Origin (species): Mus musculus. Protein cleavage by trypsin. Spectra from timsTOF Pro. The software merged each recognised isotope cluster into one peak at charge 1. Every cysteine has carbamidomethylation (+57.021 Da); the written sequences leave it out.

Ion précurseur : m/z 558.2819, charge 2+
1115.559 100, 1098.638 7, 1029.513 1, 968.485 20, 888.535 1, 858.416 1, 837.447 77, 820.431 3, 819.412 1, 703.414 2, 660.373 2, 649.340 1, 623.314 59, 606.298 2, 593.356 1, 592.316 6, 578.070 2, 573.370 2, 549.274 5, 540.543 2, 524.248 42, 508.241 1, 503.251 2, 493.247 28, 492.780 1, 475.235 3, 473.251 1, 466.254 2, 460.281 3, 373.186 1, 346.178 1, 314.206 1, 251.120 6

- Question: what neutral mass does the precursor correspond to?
  Taking the proton mass 1.00728 off the m/z and then multiplying by 2 gives 1114.549 Da.

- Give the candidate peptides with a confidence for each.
  FMK[hydroxyisobutyryl]VGYER 90%

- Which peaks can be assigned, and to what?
  p (1115.559) | y6 (837.447) | y5 (623.314) | y4 (524.248) | b3 (493.247) | y7 (968.485) | a2 (251.120) | b4 (592.316) | p-H2O^2+ (549.274) | b3-H2O (475.235) | internal-K[hydroxyisobutyryl]V (314.206) | internal-MK[hydroxyisobutyryl] (346.178) | b5 (649.340)

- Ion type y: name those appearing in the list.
  y4, y5, y6 and y7.

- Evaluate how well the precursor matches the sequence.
  Referenced to the computed m/z of 558.2813, the error is +1.0 ppm.